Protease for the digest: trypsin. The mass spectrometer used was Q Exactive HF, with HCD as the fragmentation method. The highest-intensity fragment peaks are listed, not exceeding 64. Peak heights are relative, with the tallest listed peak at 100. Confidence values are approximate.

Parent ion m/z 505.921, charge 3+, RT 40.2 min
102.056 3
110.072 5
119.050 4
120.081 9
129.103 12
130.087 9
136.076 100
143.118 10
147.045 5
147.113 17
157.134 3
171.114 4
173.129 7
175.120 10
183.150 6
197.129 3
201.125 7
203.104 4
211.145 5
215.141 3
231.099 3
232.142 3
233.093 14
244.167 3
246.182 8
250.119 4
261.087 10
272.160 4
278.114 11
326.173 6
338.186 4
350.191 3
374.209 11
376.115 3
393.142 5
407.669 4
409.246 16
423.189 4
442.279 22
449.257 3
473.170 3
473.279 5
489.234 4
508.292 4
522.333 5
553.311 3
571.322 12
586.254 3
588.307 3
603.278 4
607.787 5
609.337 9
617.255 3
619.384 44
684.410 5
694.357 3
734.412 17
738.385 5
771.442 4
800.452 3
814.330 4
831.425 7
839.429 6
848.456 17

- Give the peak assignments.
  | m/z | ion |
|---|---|
| 442.28 | y4 |
| 571.32 | y5 |
| 175.12 | y1 |
| 120.08 | immonium F |
| 684.41 | y6 |
| 110.07 | immonium H |
| 771.44 | y7 |
| 814.33 | b7-H2O |
| 407.67 | b7-H2O++ |
| 102.06 | immonium E |
| 617.26 | b5 |
| 232.14 | y2 |
| 553.31 | y5-H2O |

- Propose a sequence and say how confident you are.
  M[Oxidation]HFANQSIEPLGR
Match probability: 99%
Other candidates: none
Further peaks fit a co-eluting peptide: YNDPIYVK (2+, m/z 506.26): y1 147.11, y2 246.18, b2 278.11, b3 393.14, y3 409.25, y4 522.33, b5 603.28, y5 619.38, y6 734.41, y7 848.46